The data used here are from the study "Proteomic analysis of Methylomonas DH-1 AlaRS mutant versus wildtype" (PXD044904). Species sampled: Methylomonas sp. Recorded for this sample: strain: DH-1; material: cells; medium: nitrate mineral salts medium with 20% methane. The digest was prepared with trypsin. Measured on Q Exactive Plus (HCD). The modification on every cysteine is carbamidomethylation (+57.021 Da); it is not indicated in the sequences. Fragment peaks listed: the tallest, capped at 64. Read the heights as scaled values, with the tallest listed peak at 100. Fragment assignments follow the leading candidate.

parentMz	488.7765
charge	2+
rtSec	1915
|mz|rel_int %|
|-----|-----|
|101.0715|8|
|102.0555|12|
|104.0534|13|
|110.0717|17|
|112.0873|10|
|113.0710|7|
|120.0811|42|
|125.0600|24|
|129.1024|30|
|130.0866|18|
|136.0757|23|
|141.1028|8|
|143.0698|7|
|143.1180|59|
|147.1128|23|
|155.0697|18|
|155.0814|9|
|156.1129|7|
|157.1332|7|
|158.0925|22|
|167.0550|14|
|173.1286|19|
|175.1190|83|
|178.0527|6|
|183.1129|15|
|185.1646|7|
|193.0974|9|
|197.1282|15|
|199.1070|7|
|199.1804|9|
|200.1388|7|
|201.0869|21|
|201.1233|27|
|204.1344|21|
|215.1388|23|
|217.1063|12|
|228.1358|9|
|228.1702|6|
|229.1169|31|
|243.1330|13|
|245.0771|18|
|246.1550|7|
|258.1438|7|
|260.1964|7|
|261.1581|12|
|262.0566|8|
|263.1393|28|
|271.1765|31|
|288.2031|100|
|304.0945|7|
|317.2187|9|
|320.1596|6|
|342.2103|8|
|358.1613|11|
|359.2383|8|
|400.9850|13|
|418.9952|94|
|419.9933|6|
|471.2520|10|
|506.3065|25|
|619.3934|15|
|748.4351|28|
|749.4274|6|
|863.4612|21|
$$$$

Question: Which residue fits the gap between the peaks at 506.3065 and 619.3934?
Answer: It works out to 113.0869, which fits leucine or isoleucine (L/I) (residue mass 113.0841).

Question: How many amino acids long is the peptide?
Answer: A total of 8 residues.

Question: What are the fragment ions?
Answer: 175.1190: y1; 120.0811: imm F; 229.1169: b2; 748.4351: y6; 201.1233: a2; 506.3065: y4; 158.0925: y1-17; 863.4612: y7; 619.3934: y5; 102.0555: imm E; 358.1613: b3; 471.2520: b4; 112.0873: imm R-17; 359.2383: y3; 342.2103: y3-17; 246.1550: y2

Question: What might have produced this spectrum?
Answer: LDELFLAR (0.99)

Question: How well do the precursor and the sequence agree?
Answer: The calculated m/z is 488.7767, so the error is -0.5 ppm.

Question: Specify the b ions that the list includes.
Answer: b2, b3 and b4.

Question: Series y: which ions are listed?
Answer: y1, y2, y3, y4, y5, y6 and y7.